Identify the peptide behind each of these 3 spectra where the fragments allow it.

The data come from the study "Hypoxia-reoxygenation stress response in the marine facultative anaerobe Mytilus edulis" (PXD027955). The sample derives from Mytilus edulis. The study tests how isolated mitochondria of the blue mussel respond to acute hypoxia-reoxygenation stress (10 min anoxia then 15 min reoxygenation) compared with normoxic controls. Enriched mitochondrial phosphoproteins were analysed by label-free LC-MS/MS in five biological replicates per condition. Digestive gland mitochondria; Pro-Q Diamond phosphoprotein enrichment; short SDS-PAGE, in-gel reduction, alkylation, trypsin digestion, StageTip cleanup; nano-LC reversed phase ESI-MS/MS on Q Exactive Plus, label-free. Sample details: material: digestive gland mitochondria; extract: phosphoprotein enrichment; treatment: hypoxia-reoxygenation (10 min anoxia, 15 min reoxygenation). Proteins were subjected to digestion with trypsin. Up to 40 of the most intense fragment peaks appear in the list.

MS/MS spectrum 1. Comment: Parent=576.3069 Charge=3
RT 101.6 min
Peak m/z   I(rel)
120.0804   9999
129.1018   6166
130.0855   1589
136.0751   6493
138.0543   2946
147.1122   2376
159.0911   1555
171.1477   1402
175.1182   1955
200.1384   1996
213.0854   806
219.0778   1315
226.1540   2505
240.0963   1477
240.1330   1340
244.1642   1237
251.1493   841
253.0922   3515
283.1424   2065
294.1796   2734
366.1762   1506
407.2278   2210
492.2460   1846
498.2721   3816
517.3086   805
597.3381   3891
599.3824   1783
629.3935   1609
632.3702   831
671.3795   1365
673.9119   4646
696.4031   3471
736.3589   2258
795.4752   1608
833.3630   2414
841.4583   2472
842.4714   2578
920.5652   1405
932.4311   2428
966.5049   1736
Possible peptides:
* AM[Oxidation]IEKDEVVVVGFFK | 75%
Peaks accounted for:
immonium F: 120.08
y1-H2O: 129.10
y5: 597.34
y4: 498.27
y6: 696.40
y2: 294.18
b8: 932.43
b7: 833.36
y1: 147.11
y7: 795.48
y1-NH3: 130.09
b2: 219.08

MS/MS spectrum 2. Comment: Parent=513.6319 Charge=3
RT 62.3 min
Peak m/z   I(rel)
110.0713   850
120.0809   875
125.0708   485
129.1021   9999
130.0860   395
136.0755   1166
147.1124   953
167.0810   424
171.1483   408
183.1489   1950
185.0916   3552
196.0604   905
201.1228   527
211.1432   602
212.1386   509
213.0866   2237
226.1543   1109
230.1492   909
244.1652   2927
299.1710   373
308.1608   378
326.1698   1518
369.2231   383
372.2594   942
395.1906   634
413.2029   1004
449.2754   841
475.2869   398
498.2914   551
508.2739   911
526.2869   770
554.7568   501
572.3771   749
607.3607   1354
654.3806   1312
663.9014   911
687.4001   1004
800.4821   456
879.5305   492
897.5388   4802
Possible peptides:
* EPVSTKPLDSIKPK | 75%
Peaks accounted for:
y1-H2O: 129.10
y8: 897.54
y2: 244.17
b3: 326.17
y11++: 607.36
PLDSIK internal: 654.38
y2-H2O: 226.15
b4: 413.20
y6: 687.40
y1: 147.11
y3: 372.26
y8++: 449.28
PLDSI internal: 526.29
y5: 572.38
b4-H2O: 395.19
y8-H2O: 879.53
y7: 800.48
y1-NH3: 130.09
b3-H2O: 308.16

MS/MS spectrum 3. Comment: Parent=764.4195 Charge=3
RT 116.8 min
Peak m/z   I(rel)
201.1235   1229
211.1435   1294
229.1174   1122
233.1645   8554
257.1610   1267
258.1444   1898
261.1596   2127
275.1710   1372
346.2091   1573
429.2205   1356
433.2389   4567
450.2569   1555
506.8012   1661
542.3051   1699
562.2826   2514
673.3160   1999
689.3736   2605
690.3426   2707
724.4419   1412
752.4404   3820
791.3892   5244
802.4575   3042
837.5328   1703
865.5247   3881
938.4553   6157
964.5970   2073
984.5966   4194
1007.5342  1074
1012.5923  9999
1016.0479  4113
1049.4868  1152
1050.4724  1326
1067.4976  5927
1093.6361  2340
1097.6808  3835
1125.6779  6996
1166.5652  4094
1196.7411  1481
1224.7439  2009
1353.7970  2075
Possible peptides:
* FISANRLPLIVEFTQESAQK | 75%
Peaks accounted for:
b9: 1012.59
a2: 233.16
b10: 1125.68
y8: 938.46
y9: 1067.50
y7: 791.39
y4: 433.24
a9: 984.60
y18++: 1016.05
y10: 1166.57
a10: 1097.68
b7: 802.46
y6: 690.34
b6: 689.37
y5: 562.28
b2: 261.16
b12: 1353.80
b11: 1224.74
y6-NH3: 673.32
y2-NH3: 258.14
b9++: 506.80
y3: 346.21
b8++: 450.26
y2: 275.17
SANR internal: 429.22
y9-NH3: 1050.47
LP internal: 211.14
y2-H2O: 257.16
IS internal: 201.12
y9-H2O: 1049.49
VE internal: 229.12
y18-NH3++: 1007.53